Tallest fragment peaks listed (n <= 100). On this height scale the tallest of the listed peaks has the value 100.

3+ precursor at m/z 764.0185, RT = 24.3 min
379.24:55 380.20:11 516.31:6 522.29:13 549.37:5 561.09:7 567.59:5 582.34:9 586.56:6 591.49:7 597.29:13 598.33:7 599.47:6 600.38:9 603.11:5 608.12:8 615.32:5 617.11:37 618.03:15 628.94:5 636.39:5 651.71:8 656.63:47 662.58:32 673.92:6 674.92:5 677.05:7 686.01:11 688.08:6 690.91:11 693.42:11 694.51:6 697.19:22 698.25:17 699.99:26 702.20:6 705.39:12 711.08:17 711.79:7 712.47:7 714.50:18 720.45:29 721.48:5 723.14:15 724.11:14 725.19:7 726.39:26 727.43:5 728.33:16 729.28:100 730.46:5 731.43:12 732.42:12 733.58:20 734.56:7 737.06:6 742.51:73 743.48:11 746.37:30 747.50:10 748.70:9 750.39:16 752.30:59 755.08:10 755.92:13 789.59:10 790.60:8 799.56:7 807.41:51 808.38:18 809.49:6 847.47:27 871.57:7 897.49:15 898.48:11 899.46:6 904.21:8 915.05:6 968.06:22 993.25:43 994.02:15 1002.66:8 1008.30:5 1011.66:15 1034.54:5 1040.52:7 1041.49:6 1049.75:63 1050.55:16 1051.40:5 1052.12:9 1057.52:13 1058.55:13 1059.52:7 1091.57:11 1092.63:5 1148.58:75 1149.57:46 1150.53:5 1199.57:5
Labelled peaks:
549.37 y5
636.39 y6
693.42 y7
750.39 y8
807.41 y9
1034.54 y12
1091.57 y13
755.08 y17^2+
847.47 y19^2+
597.29 b6
1199.57 b12
600.38 b12^2+
628.94 b13^2+
686.01 b15^2+
742.51 b16^2+
799.56 b18^2+
871.57 b20^2+
915.05 b21^2+
993.25 b22^2+
662.58 b22^3+
1049.75 b23^2+
729.28 b24^3+
732.42 y8-H2O
694.51 y7 13C
808.38 y9 13C
1092.63 y13 13C
Putative peptide: TSSSSM[+15.9949]KGSC[+57.0215]GIGGGIGGGSSRISS [0.99]
Formula: C87H152N30O38S2
Calculated monoisotopic mass: 2289.0325 Da
Precursor mass error: +0.5 ppm
Matched intensity: 35%
Bonds covered: 14 of 24
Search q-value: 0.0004
Precursor neutral mass: 2289.034 Da
Termini: one end was not made by the enzyme

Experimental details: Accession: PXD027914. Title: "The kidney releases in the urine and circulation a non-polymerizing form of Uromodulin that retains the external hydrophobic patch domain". Sample origin: Homo sapiens. Recorded for this sample: method: Orbitrap Fusion Lumos, chymotrypsin digest, CID. Digestion protease: chymotrypsin. Fragmentation | CID. Fragment masses are of low resolution, good to about 0.5 m/z.